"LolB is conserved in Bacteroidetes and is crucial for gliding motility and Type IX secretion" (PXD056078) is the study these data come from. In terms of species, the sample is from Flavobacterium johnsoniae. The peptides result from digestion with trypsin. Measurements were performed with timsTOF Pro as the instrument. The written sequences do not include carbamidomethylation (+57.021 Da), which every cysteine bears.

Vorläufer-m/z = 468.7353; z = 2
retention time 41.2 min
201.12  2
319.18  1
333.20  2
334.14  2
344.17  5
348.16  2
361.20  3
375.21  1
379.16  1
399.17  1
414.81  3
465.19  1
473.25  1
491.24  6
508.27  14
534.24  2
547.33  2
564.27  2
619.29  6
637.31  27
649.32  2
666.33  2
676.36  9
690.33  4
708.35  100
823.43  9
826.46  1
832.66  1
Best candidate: DIAEFWR
Chance of being right: 99%
Elemental formula: C44H61N11O12
Theoretical neutral mass: 935.4501 Da
Precursor error: +6.3 ppm
Matched intensity: 79%
Observed mass: 935.456 Da
Order not shown by the fragments: D1-I2, W6-R7
Peak identities: 361.20 is y2, 508.27 is y3, 637.31 is y4, 708.35 is y5, 344.17 is y2-NH3, 491.24 is y3-NH3, 619.29 is y4-H2O, 690.33 is y5-H2O, 201.12 is a2